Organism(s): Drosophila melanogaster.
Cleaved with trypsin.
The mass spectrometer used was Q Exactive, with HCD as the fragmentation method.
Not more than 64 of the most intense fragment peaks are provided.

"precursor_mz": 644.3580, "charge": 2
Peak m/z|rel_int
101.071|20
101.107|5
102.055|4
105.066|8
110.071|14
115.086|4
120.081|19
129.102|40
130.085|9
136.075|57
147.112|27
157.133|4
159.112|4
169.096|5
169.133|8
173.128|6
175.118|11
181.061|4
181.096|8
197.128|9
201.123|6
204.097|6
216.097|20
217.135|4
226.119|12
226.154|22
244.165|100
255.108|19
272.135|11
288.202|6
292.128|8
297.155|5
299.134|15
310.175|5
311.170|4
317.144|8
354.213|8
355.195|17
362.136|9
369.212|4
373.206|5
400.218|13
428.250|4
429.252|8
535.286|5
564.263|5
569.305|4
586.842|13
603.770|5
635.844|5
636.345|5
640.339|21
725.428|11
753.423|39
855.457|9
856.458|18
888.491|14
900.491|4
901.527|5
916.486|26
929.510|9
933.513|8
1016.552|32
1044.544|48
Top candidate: DRPSIAIYQPK
Chance of being right: 99%
PTMs: none
Monoisotopic mass: 1286.6983 Da
Precursor error: +2.5 ppm
Matched intensity: 68%
Bonds covered: 8 of 10
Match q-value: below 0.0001
Interpreted peaks:
244.165,y2
136.075,immonium Y
1044.544,b9
129.102,y1-H2O
753.423,b7
1016.552,a9
147.112,y1
916.486,b8
226.154,y2-H2O
640.339,b6
101.071,immonium Q
255.108,b2-NH3
355.195,y3-NH3
888.491,a8
586.842,y10^2
226.119,internal QP
272.135,b2
725.428,a7
130.085,y1-NH3
354.213,y3-H2O
292.128,internal YQ
201.123,internal SI
173.128,internal SI-CO
636.345,parent-NH3^2+i
535.286,y4
635.844,parent-NH3^2
101.107,immonium K
369.212,internal PSIA
569.305,b5